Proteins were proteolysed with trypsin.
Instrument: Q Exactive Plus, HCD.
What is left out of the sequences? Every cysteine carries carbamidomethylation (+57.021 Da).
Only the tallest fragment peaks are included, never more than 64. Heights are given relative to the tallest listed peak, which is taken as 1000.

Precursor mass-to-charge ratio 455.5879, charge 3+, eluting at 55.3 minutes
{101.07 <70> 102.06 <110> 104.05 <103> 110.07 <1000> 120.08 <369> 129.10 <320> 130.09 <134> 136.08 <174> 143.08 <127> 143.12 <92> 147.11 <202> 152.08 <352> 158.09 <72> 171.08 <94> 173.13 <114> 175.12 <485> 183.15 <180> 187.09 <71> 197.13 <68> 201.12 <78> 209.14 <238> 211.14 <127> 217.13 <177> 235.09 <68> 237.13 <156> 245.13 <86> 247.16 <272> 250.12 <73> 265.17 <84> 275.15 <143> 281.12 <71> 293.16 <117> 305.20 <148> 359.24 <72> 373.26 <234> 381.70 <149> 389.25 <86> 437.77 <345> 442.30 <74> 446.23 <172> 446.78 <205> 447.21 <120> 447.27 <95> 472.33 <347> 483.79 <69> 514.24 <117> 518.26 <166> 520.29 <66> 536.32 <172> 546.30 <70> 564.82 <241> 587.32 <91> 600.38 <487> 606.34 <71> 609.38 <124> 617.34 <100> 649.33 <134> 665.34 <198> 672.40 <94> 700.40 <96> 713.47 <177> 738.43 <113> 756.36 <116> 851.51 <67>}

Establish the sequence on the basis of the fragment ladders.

The precursor ion at m/z 455.5879 carries charge 3+, so its neutral mass is 1363.742 Da.

y ladder, read from the C-terminal end, beginning with water plus a proton (19.018):
y1 175.12: +156.10 = R
y3 373.26: +198.14 = possibly V + V
y4 472.33: +99.07 = V
y5 609.38: +137.05 = H
y6 738.43: +129.05 = E
y7 851.51: +113.08 = L/I
Gap from the last y ion to MH+: 513.24 = a stretch of undetermined residues

The b ions, taken from the N-terminus, build up from a proton (1.007):
b2 237.13: +236.12 = a mass that would fit H + V
b4 514.24: +277.11 = a mass that would fit N + Y
b6 756.36: +242.12 = a mass that would fit E + L/I, or K + N, or N + Q

Partial sequence: [236.12][277.11]LEHV[198.14]R. Any L could be I.

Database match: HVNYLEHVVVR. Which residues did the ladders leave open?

Gap 236.12 -> HV (236.127)
Gap 277.11 -> NY (277.106)
Gap 198.14 -> VV (198.137)
Whole peptide: calculated 1363.736 Da, measured 1363.742.

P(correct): 0.99
Peak identities: immonium H at 110.07, y1 at 175.12, y4 at 472.33, y9 2+ at 564.82, a2 at 209.14, y3 at 373.26, immonium Y at 136.08, b2 at 237.13, y5 2+ at 305.20, y5 at 609.38, b7 2+ at 447.21, b4 at 514.24, b6 at 756.36, y6 at 738.43, immonium E at 102.06, y1-NH3 at 158.09, y7 at 851.51